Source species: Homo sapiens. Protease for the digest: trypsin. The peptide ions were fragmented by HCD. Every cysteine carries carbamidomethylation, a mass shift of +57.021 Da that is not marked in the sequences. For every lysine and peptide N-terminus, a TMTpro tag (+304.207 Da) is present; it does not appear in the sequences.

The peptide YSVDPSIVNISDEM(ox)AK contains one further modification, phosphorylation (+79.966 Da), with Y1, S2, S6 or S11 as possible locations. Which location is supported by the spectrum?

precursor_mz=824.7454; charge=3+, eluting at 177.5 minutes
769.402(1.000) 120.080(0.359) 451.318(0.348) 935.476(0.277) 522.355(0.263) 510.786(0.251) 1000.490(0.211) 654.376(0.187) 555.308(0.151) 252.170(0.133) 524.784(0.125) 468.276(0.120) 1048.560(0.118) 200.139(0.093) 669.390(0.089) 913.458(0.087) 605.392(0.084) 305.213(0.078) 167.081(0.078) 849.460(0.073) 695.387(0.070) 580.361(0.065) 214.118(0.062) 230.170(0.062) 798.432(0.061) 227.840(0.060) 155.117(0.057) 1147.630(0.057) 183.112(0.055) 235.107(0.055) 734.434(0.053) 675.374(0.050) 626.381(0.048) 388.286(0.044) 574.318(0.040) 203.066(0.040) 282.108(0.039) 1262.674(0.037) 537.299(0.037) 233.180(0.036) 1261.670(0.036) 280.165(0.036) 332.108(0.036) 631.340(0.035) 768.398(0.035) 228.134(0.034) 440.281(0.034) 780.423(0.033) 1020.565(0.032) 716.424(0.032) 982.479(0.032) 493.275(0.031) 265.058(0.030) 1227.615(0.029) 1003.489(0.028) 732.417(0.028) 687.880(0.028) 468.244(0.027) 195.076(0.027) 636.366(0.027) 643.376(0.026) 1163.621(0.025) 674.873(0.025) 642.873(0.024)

Ion evidence (b2 at 555.308, b3 at 654.376 and b4 at 769.402) fits S6, not S2. Modification at S6 explains b2 at 555.308, b3 at 654.376 and b4 at 769.402; modification at Y1 does not. On the basis of y6 at 1000.490 and y8 at 1227.615, the site that fits is S6, not S11. The peptide is YSVDPS(ph)IVNISDEM(ox)AK; the site is S6.

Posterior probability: 0.99
Explained peaks: 451.318 y1 | 522.355 y2 | 669.390 y3 | 798.432 y4 | 913.458 y5 | 1000.490 y6 | 1227.615 y8 | 468.276 b1 | 555.308 b2 | 654.376 b3 | 769.402 b4 | 605.392 y3-CH4SO | 734.434 y4-CH4SO | 780.423 y4-H2O | 849.460 y5-CH4SO | 982.479 y6-H2O | 1163.621 y8-CH4SO | 537.299 b2-H2O | 636.366 b3-H2O | 935.476 b6-H3PO4 | 1048.560 b7-H3PO4 | 1147.630 b8-H3PO4 | 1261.670 b9-H3PO4 | 440.281 a1 | 626.381 a3 | 200.139 int NI-CO | 203.066 int SD | 214.118 int VN | 228.134 int NI | 265.058 int PS(ph) | 332.108 int SDE | 305.213 cleaved tag | 1262.674 b9-H3PO4 isotope